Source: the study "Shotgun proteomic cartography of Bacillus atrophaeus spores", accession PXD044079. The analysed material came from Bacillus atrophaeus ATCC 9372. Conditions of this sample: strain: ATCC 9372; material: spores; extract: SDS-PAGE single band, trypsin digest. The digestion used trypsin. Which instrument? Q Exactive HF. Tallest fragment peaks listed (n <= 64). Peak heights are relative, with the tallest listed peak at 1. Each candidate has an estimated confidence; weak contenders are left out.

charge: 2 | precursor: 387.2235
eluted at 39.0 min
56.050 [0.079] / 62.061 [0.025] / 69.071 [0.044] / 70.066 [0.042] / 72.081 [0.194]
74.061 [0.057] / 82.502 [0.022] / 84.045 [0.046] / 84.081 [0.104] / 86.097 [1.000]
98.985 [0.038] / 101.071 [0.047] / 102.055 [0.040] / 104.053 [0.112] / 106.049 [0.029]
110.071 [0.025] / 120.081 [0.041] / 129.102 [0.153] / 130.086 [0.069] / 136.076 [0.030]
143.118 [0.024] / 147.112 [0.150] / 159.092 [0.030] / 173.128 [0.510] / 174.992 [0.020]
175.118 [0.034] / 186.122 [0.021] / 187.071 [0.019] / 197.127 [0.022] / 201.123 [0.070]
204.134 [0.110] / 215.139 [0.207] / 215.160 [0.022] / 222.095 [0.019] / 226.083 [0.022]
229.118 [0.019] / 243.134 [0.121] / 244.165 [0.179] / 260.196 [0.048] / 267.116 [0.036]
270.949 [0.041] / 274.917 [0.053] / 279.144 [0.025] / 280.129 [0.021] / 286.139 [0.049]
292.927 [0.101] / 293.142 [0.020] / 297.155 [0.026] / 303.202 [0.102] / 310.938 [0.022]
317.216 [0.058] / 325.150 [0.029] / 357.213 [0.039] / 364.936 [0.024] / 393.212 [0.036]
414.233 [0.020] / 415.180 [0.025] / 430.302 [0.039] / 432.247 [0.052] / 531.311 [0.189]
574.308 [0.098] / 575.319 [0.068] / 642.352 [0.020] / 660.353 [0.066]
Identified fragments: {"147.112": "y1", "303.202": "y3", "432.247": "y4", "531.311": "y5", "660.353": "y6", "243.134": "b2", "129.102": "y1-H2O", "130.086": "y1-NH3", "414.233": "y4-H2O", "642.352": "y6-H2O", "215.139": "a2", "187.071": "int EG", "201.123": "int EV-CO", "229.118": "int EV", "286.139": "int VEG", "415.180": "int EVEG", "72.081": "immonium V", "84.045": "immonium E-H2O", "84.081": "immonium K-NH3", "86.097": "immonium L/I", "102.055": "immonium E"}
Best match: IEVEGVK
Reliability: very strong
PTMs: none
Precursor error: -0.8 ppm
Explained intensity: 53%
Backbone bonds with an ion: 5 of 6
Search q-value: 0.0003
Protein: Translation initiation factor IF-2 (infB, A0ABM5LWF1)
Residues: 543-549
Species: Bacillus atrophaeus
Measured neutral mass: 772.432 Da
Order taken from the database: G5-V6